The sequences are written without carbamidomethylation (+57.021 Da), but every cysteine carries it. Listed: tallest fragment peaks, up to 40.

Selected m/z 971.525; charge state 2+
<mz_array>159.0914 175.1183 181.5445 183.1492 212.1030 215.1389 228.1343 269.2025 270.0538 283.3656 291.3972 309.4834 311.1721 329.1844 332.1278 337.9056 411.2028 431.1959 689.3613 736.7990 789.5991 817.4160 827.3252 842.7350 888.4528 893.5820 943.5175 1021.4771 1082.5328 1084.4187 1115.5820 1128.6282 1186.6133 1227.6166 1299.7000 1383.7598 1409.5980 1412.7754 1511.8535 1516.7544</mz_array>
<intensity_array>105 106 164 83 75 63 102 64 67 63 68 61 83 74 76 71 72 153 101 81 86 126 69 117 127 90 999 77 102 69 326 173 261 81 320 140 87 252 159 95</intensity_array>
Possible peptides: {"EMAVVLLANLAQGDSLAAR": "99%"}
Modified residues: none
Molecular formula: C83H144N24O27S
Monoisotopic mass: 1941.0353 Da
From protein: AT-rich interactive domain-containing protein 1A (ARID1A, O14497)
Position in protein: 2165-2183
Residues the ladder does not order: E1-A3, N9-L10, G13-A18
Peak annotations:
* 175.1183 = y1+
* 689.3613 = y7+
* 817.4160 = y8+
* 888.4528 = y9+
* 1115.5820 = y11+
* 1186.6133 = y12+
* 1299.7000 = y13+
* 1412.7754 = y14+
* 1511.8535 = y15+
* 332.1278 = b3+
* 431.1959 = b4+

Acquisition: Sample source (organism): Homo sapiens. Experimental condition: strain: JVM2; material: nuclear protein extract; genotype: BioID2-SOX11 fusion; treatment: doxycycline 0.1 ug/mL and biotin 50 uM; time: 24 h; extract: streptavidin pull-down of biotinylated proteins. Protease: trypsin. These are HCD spectra acquired on Orbitrap Fusion Lumos.